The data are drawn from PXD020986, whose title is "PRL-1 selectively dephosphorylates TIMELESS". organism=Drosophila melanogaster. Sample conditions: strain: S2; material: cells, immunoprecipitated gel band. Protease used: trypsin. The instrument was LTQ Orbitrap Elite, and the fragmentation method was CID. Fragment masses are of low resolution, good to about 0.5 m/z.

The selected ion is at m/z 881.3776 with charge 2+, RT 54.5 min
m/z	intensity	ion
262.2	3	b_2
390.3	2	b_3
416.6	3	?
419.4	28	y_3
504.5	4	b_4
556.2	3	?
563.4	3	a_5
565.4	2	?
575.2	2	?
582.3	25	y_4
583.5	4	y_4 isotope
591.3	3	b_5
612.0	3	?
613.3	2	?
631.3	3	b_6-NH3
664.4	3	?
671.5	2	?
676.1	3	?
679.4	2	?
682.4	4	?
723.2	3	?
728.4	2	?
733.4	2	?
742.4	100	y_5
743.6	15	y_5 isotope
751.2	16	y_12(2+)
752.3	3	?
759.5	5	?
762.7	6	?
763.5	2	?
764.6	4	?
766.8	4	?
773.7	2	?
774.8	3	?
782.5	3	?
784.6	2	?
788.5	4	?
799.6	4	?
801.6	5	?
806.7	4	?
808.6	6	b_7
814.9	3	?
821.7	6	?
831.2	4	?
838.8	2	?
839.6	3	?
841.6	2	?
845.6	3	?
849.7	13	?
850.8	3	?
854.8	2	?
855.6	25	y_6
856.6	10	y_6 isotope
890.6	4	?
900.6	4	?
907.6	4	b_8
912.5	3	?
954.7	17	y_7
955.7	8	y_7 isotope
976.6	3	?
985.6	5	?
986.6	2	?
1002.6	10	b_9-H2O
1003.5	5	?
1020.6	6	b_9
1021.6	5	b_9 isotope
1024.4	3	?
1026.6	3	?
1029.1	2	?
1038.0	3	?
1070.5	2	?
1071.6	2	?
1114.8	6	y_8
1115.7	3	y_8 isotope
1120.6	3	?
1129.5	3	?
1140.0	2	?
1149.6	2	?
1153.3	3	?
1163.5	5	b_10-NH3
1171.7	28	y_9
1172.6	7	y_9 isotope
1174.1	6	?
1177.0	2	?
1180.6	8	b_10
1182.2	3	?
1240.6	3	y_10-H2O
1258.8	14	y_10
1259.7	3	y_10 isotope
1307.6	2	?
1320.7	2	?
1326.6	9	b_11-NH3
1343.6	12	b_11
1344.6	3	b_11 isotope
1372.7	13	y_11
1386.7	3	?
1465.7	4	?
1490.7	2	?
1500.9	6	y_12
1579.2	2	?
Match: TC(+57.02)QNSGC(+57.02)VIC(+57.02)YPFR
Probability: 0.99
Modifications: carbamidomethylation on C2, carbamidomethylation on C7 and carbamidomethylation on C10; Theoretical neutral mass: 1760.7433 Da; Precursor error: -1.5 ppm; Intensity explained: 66%; Backbone bonds with an ion: 10 of 13; Measured neutral mass: 1760.741 Da; Stretches of unproven order: T1-C2, P12-R14